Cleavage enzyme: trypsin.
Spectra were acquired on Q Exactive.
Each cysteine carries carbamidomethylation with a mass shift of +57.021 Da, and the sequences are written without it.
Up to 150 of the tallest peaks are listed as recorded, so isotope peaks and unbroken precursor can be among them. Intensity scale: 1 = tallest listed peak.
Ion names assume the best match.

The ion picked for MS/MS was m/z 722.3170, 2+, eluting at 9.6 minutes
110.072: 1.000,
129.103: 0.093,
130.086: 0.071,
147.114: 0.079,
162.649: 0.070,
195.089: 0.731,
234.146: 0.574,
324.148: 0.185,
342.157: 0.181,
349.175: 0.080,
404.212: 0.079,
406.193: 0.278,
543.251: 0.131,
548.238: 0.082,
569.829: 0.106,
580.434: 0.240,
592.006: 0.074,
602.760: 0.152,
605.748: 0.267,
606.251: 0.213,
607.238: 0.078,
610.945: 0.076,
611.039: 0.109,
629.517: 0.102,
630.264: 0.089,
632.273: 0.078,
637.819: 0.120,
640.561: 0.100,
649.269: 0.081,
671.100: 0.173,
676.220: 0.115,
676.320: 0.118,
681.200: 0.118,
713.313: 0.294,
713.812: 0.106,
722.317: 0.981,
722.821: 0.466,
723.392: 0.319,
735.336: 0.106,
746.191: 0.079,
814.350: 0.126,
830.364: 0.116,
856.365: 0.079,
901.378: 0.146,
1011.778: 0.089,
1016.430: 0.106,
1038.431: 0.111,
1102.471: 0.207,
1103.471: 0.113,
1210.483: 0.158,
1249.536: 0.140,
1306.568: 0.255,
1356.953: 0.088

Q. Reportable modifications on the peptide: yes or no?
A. Affirmative: deamidation on N12.

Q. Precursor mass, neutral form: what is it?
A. From (m/z − 1.00728) × 2 we get 1442.619 Da.

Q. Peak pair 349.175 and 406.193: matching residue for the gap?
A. Gap of 57.018 observed, consistent with residue mass 57.021 for glycine (G).

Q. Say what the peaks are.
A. 110.072 immonium H, 722.317 p++, 195.089 b2+, 234.146 y2+, 722.821 p++ isotope, 713.313 p-H2O++, 406.193 y4+, 605.748 b12++, 1306.568 y13+, 606.251 b12++ isotope, 1102.471 y11+, 324.148 b3-H2O+, 342.157 b3+, 1210.483 b12+, 901.378 b9+, 1249.536 y12+, 543.251 y5+, 814.350 b8+, 830.364 y8+, 1103.471 y11+ isotope, 1038.431 b10+, 713.812 p-H2O++ isotope, 129.103 y1-H2O+, 548.238 b11++, 649.269 b13++, 349.175 y3+, 147.114 y1+, 130.086 y1-NH3+

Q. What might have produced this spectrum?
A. HGFSGQEASHGN(+0.98)SK (confident, 99%)

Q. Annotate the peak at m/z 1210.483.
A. The peak at m/z 1210.483 belongs to b12+, i.e. the first 12 residues (HGFSGQEASHGN), charge 1+.